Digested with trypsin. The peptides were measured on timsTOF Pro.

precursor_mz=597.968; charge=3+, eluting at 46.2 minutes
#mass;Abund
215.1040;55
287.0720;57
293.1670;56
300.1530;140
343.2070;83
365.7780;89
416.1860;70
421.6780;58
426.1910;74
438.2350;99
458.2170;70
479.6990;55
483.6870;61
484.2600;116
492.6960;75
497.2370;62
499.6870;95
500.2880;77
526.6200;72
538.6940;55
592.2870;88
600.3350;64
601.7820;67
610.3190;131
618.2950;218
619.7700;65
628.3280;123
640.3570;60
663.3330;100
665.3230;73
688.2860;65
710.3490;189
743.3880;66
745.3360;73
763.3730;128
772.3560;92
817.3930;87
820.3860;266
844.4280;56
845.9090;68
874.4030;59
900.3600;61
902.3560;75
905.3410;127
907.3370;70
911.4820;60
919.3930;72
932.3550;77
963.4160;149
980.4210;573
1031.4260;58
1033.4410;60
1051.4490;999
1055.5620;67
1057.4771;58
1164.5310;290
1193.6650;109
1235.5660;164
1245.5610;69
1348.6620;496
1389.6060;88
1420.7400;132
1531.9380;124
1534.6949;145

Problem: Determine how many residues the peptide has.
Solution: Peptide length = 18 residues.

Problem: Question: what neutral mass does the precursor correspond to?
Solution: Using (m/z − 1.00728) × 3, the mass is 1790.882 Da.

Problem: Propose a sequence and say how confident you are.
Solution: TGVDALAIAC[+57.0215]GTSHGAYK [90%]

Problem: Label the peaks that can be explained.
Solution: {"int DAL": 300.1530, "b5-H2O": 426.1910, "y4": 438.2350, "parent-NH3(3+)": 592.2870, "a7": 600.3350, "b7-H2O": 610.3190, "y12(2+)": 618.2950, "b7": 628.3280, "y14(2+)": 710.3490, "y7": 763.3730, "y16(2+)": 817.3930, "y8": 820.3860, "y17(2+)": 845.9090, "y9-NH3": 963.4160, "y9": 980.4210, "y10-H2O": 1033.4410, "y10": 1051.4490, "y11": 1164.5310, "y12": 1235.5660, "y13": 1348.6620, "y15": 1534.6949}

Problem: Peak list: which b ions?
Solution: b7.

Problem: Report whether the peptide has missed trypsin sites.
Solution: Missed sites: 0.